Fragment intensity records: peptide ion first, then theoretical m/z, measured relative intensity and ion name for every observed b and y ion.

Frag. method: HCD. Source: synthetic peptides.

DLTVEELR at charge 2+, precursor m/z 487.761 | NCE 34
175.119	16	y1
229.118	34	b2
288.203	33	y2
323.182	2	y5++
330.166	11	b3
373.706	1	y6++
417.246	18	y3
429.234	1	b4
546.288	78	y4
645.357	55	y5
746.404	100	y6
859.488	1	y7

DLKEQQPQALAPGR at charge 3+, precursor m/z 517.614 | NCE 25
165.100	7	y3++
175.119	18	y1
229.118	14	b2
307.661	4	b5++
329.193	37	y3
357.213	4	b3
400.230	100	y4
405.235	98	y8++
420.217	13	b7++
484.246	26	b8++
486.256	16	b4
513.314	55	y5
519.764	18	b9++
576.306	8	b10++
584.352	89	y6
611.825	5	b11++
614.314	15	b5
661.862	30	y12++
712.410	10	y7
742.373	49	b6
809.463	26	y8
967.484	4	b8
1038.521	4	b9

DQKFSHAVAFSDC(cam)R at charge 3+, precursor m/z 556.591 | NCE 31
175.119	10	y1
244.093	22	b2
269.108	1	y4++
335.150	100	y2
342.642	2	y5++
372.177	36	b6++
407.696	37	b7++
450.177	12	y3
457.230	13	b8++
492.749	13	b9++
519.256	2	b4
531.743	5	y9++
537.209	31	y4
575.259	4	y10++
606.288	2	b5
609.799	2	b11++
648.793	8	y11++
667.312	3	b12++
684.277	36	y5
712.841	25	y12++
743.347	6	b6
755.314	62	y6
814.384	8	b7
854.383	23	y7
913.453	4	b8
925.420	10	y8
984.490	3	b9
1296.579	1	y11